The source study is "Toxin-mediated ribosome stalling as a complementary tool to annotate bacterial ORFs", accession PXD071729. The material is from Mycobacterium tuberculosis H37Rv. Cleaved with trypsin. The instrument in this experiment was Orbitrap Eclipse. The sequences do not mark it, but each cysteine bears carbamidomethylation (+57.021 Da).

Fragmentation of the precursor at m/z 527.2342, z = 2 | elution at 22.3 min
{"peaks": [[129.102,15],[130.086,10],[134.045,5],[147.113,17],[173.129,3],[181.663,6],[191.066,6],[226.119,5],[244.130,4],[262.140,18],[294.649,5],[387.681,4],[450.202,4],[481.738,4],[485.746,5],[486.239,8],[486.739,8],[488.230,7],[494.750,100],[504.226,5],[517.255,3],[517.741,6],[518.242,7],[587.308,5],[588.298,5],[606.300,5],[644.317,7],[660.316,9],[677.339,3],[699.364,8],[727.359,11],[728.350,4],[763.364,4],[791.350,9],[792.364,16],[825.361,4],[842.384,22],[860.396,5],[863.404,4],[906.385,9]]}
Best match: HAGPATAADAGD
Estimated confidence: 0.90
Modified residues: none
Chemical formula: C42H64N14O18
Monoisotopic mass: 1052.4523 Da
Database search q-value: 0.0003
Protein: ESAT-6-like protein EsxQ (esxQ, P9WNJ1)
Residues: 109-120
Organism: Mycobacterium tuberculosis
Neutral mass: 1052.454 Da
Order not shown by the fragments: H1-A7
Ions assigned:
134.05  y1
191.07  y2
294.65  b7-H2O++
387.68  b9-H2O++
517.26  b6-H2O
606.30  b7
677.34  b8
792.36  b9
863.40  b10
Further peaks fit a co-eluting peptide: RAM(ox)EVGMDK [z=2] - y1 147.11, y2 262.14, y4 450.20, b4 504.23, b6 660.32, b7 791.35, b8 906.39